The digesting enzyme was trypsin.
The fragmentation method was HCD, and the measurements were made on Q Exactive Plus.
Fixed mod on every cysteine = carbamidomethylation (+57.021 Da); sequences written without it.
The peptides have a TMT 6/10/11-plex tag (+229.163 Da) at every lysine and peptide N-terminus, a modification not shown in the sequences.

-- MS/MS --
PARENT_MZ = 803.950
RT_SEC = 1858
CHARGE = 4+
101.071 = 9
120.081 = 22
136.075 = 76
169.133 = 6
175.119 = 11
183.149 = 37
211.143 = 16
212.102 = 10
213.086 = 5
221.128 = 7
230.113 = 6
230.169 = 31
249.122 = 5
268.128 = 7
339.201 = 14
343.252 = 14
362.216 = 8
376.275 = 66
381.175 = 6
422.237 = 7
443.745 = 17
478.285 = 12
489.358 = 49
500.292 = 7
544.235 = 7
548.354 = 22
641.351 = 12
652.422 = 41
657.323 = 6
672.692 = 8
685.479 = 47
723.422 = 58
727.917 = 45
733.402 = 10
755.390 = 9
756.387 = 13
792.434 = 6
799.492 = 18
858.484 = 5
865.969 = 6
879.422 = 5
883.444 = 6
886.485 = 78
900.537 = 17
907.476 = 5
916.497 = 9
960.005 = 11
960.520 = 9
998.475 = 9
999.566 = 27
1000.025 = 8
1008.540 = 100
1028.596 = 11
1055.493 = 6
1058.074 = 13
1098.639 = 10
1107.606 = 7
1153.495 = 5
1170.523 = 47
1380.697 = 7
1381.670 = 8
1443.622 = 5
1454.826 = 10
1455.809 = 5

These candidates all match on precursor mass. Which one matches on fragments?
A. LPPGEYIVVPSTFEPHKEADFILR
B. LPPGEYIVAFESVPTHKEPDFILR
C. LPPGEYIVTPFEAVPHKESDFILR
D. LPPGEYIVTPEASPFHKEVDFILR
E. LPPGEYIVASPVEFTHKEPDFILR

Result: A, LPPGEYIVVPSTFEPHKEADFILR. The counts of b and y ions that match are 17 for A, 9 for B, 9 for C, 9 for D and 9 for E.

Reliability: firm
Peak assignments: 120.081 [immonium F], 136.075 [immonium Y], 175.119 [y(1)], 221.128 [TF-CO internal], 230.169 [cleaved tag], 249.122 [TF internal], 343.252 [b(1)], 381.175 [PPGE internal], 544.235 [PPGEY internal], 548.354 [y(4)], 657.323 [PPGEYI internal], 672.692 [y(15)+++], 723.422 [b(5)], 727.917 [y(10)++], 792.434 [y(11)++], 858.484 [a(6)], 865.969 [y(12)++], 886.485 [b(6)], 907.476 [PHKEAD internal], 916.497 [y(13)++], 960.005 [y(14)++], 999.566 [b(7)], 1000.025 [y(15)-NH3++], 1008.540 [y(15)++], 1058.074 [y(16)++], 1098.639 [b(8)], 1107.606 [y(17)++], 1454.826 [y(10)]